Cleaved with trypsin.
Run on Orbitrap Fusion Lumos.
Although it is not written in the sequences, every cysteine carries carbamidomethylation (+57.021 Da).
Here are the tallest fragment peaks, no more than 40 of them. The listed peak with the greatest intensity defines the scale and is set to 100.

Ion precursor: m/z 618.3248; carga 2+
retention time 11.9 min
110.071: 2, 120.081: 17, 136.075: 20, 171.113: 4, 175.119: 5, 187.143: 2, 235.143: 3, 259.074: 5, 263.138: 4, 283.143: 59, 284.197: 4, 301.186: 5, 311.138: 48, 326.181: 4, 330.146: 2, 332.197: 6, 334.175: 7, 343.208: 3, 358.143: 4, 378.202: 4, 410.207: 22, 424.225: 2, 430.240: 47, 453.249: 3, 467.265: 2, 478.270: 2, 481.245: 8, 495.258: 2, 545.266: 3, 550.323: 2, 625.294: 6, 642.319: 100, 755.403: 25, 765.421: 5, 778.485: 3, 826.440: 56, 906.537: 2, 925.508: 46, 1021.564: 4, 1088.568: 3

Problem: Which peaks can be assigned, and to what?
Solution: {"175.119": "y(1) +R", "343.208": "y(3) +PA", "430.240": "y(4) +S", "545.266": "y(5) +D", "642.319": "y(6) +P", "755.403": "y(7) +L", "378.202": "y(7)(2+)", "826.440": "y(8) +A", "925.508": "y(9) +V", "1088.568": "y(10) +Y", "311.138": "b(2) +FY", "410.207": "b(3) +V", "481.245": "b(4) +A", "326.181": "y(3)-17", "625.294": "y(6)-17", "283.143": "a(2)", "453.249": "a(4)", "171.113": "internal VA", "235.143": "internal YV-28", "263.138": "internal YV", "284.197": "internal VAL", "334.175": "internal YVA", "120.081": "imm F", "136.075": "imm Y"}

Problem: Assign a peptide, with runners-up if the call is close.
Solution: FYVALPDSPAR
Confidence: 99%

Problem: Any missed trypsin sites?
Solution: The peptide contains none.

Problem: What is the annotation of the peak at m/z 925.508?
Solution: m/z 925.508, ion y(9), the last 9 residues (VALPDSPAR), charge 1+.

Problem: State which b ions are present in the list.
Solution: b2, b3 and b4.

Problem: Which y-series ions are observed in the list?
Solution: y1, y3, y4, y5, y6, y7, y8, y9 and y10.